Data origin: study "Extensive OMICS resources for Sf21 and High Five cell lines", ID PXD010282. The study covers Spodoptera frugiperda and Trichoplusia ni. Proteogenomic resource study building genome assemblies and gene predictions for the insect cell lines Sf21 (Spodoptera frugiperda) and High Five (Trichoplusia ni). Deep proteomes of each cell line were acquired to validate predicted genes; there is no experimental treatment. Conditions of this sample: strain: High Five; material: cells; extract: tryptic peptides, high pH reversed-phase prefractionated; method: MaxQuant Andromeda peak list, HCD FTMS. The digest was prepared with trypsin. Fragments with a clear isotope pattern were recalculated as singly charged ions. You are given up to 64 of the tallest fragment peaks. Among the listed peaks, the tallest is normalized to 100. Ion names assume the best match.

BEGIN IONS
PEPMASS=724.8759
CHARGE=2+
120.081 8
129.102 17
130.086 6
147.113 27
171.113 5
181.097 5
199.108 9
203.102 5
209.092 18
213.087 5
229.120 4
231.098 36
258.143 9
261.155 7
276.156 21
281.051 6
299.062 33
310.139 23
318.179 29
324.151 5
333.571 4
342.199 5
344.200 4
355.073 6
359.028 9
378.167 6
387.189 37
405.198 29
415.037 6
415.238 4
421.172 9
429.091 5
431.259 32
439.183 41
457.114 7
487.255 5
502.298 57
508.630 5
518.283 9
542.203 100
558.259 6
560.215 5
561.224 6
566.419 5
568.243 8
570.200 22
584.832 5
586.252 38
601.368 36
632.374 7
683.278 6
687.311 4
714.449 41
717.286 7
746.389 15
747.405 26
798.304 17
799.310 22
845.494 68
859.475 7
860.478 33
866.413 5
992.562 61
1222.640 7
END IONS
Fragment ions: y(1) +K (147.113); y(2) +N (261.155); y(3) +G (318.179); y(4) +L (431.259); y(5) +A (502.298); y(6) +V (601.368); y(7) +L (714.449); y(8) +M (845.494); y(9) +F (992.562); y(11) +TE (1222.640); y(1)-H2O (129.102); y(1)-NH3 (130.086); b(2)-H2O (209.092); b(3)-H2O (310.139); b(4)-H2O (439.183); b(5)-H2O (586.252); b(6)-H2O (717.286); a(2) (199.108); int(VA) (171.113); int(TE-CO) (203.102); int(TE-H2O) (213.087); int(TE) (231.098); int(MLV) (344.200); int(TEF) (378.167); int(MLVA) (415.238); immonium F (120.081)
Ranked matches: {"EPTEFMLVALGNK": 0.99}
Calculated mass: 1447.7381 Da
Precursor mass error: -0.6 ppm
Observed mass: 1447.737 Da
Residues the ladder does not order: E1-P2, T3-E4